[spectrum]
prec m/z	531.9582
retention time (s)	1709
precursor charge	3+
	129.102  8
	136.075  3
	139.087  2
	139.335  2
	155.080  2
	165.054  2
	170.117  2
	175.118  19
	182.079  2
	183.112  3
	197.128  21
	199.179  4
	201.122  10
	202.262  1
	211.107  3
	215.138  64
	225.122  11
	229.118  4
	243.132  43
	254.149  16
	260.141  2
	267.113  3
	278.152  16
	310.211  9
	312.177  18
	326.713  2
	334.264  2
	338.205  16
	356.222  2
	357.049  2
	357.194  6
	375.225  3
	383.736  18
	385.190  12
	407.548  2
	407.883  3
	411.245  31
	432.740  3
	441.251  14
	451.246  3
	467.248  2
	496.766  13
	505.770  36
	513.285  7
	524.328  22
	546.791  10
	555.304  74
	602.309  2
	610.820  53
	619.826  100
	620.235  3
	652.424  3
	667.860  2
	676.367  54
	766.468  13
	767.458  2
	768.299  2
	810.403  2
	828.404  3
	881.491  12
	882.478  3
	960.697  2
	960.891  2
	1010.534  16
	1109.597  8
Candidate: ELIEVEDNKIVHR [0.99]
Modifications: none
Molecular formula: C69H116N20O23
Error: +0.3 ppm
Explained intensity: 81%
Bond coverage: 11 of 12
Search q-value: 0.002
Observed mass: 1592.853 Da
Residues whose order the peaks leave open: E1-L2
Peak annotations: 175.12 y1, 312.18 y2, 411.25 y3, 524.33 y4, 652.42 y5, 326.71 y5++, 766.47 y6, 383.74 y6++, 881.49 y7, 441.25 y7++, 1010.53 y8, 505.77 y8++, 1109.60 y9, 555.30 y9++, 619.83 y10++, 676.37 y11++, 451.25 y11+++, 243.13 b2, 375.23 y6-NH3++, 432.74 y7-NH3++, 496.77 y8-H2O++, 546.79 y9-NH3++, 610.82 y10-H2O++, 667.86 y11-NH3++, 225.12 b2-H2O, 338.21 b3-H2O, 467.25 b4-H2O, 215.14 a2, 201.12 EV-CO internal, 211.11 EV-H2O internal, 229.12 EV internal

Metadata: Conditions of this sample: organism: Tityus metuendus; material: crude soluble venom; extract: multi-enzymatic limited digestion (trypsin, Glu-C, chymotrypsin); method: nanoLC-MS/MS, Q Exactive Plus, positive mode, DDA Top12. These are HCD spectra.